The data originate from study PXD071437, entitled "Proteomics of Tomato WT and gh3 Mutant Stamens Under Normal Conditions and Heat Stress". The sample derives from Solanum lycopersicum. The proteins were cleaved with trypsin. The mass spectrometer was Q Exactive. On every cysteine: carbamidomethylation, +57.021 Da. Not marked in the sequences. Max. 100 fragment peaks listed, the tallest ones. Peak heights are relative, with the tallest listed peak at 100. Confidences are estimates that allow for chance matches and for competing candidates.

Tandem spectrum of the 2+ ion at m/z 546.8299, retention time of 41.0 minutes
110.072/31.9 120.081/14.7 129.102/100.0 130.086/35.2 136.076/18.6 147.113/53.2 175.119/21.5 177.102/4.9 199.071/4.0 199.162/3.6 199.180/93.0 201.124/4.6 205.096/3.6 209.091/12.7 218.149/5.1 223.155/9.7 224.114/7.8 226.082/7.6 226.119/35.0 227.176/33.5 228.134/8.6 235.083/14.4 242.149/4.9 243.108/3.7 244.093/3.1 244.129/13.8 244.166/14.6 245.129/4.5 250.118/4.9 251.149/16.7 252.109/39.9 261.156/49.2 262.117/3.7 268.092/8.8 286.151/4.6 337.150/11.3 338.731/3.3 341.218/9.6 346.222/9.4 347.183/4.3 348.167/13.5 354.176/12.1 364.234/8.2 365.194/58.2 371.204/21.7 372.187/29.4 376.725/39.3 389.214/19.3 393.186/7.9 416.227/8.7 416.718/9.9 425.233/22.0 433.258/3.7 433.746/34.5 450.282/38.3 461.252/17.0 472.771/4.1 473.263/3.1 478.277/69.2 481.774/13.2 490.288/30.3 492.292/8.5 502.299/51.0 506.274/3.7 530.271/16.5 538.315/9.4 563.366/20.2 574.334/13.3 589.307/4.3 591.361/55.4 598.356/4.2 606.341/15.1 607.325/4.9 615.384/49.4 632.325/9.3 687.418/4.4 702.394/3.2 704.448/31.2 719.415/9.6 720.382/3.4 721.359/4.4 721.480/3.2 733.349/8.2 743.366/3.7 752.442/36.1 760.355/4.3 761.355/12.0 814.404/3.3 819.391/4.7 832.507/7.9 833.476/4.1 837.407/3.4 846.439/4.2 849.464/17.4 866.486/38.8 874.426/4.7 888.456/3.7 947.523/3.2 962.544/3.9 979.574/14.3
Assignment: ILNHLIQNK
Confidence: very high, 99%
Alternatives: nothing close
PTMs: none; Elemental formula: C49H85N15O13; Error: +0.1 ppm; Share of listed intensity explained: 75%; Bond coverage: 8 of 8; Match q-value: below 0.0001; From protein: UTP--glucose-1-phosphate uridylyltransferase (A0A3Q7GKC8); Species: Solanum lycopersicum
Peak labels: H immonium 110.072, y(1)-18 129.102, y(1)-17 130.086, y(1) 147.113, a(2) 199.180, int HL-28 223.155, int NH-28 224.114, b(2) 227.176, int LN 228.134, int IQ 242.149, int QN 243.108, y(2)-17 244.129, int HL 251.149, int NH 252.109, y(2) 261.156, b(3) 341.218, int HLI 364.234, int LNH 365.194, y(3)-18 371.204, y(3)-17 372.187, y(6)^2 376.725, y(3) 389.214, y(7)-17^2 425.233, y(7)^2 433.746, a(4) 450.282, b(4)-17 461.252, b(4) 478.277, y(8)-17^2 481.774, y(8)^2 490.288, int HLIQ 492.292, y(4) 502.299, precursor-17^2 538.315, a(5) 563.366, b(5)-17 574.334, b(5) 591.361, y(5)-17 598.356, y(5) 615.384, b(6)-17 687.418, b(6) 704.448, y(6) 752.442, b(7) 832.507, y(7)-17 849.464, y(7) 866.486, y(8)-17 962.544, y(8) 979.574